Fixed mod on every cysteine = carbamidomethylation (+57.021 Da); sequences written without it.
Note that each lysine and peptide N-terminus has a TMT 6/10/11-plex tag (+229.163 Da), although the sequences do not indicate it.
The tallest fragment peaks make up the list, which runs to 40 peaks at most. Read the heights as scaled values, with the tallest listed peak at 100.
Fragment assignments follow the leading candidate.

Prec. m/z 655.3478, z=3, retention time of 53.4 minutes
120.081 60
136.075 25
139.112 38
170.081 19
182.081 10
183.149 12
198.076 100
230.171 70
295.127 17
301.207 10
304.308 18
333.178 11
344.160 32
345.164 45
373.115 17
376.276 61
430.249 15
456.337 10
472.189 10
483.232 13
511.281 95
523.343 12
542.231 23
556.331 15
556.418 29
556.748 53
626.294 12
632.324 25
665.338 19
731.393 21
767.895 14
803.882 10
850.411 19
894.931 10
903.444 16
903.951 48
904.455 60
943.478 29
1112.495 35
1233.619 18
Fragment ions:
ion	m/z
immonium F	120.081
cleaved tag	230.171
b(1)	301.207
y(1)	376.276
b(2)	430.249
y(6)++	511.281
y(2)	523.343
b(4)	632.324
b(5)	731.393
y(11)++	767.895
b(7)	943.478
y(8)	1233.619
Leading candidate: AEMAVPDFSELFK with a sodium ion in place of a proton (+21.982 Da); the site is not settled 0.90
Source protein: Endoplasmic reticulum transmembrane helix translocase (Atp13a1, A6KAB6)
Protein's organism: Rattus norvegicus

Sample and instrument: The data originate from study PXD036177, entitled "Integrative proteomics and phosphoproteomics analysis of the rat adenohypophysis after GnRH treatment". The sample was obtained from Rattus norvegicus. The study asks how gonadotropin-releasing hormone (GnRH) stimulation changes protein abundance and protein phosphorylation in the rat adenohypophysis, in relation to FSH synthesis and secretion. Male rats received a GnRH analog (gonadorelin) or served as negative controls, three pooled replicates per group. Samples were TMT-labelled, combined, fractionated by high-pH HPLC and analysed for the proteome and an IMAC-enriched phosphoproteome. Conditions of this sample: material: adenohypophysis; multiplexed conditions: negative control and GnRH (gonadorelin) treated. The enzyme used for digestion was trypsin. The instrument in this experiment was Q Exactive HF; ions were fragmented by HCD.